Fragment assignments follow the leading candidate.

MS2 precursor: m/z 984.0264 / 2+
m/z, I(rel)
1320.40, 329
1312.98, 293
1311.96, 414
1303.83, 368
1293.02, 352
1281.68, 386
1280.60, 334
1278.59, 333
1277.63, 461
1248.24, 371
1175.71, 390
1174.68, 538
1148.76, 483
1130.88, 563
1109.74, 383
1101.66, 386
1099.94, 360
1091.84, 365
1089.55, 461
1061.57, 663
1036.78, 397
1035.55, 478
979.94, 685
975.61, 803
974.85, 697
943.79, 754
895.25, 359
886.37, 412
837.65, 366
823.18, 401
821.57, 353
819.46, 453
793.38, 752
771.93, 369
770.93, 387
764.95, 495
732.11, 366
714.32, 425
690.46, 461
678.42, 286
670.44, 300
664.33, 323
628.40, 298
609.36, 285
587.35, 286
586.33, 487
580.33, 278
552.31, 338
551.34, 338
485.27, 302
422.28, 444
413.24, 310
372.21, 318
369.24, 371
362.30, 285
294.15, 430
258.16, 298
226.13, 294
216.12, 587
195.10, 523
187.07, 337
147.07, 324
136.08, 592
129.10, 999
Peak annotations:
147.07  y1
362.30  y3
690.46  y6
819.46  y7
1061.57  y9
1174.68  y10
1303.83  y11
837.65  y14^2
195.10  b2
294.15  b3
422.28  b4
551.34  b5
664.33  b6
793.38  b7
1035.55  b9
1277.63  b11
129.10  y1-H2O
258.16  y2-NH3
974.85  prec-H2O^2
1175.71  y10 isotope
1278.59  b11 isotope
Rank 1: HGVQELEIELQ(deam)SQLSKK (highly likely, 95%)
Modified residues: deamidation on Q11 | Calculated monoisotopic mass: 1966.0371 Da | Cleavages seen: 12 of 16 | Species: Homo sapiens | Precursor neutral mass: 1966.038 Da | Order taken from the database: H1-G2, S12-L14, S15-K16

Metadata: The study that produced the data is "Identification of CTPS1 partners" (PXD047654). Material from Homo sapiens was analysed. Recorded for this sample: strain: HEK293T; material: cells; extract: GFP-Trap immunoprecipitate, on-bead tryptic digest. The digestion used trypsin. Instrument: Orbitrap Fusion, HCD. Low-resolution MS/MS; allow 0.5 m/z on fragment masses.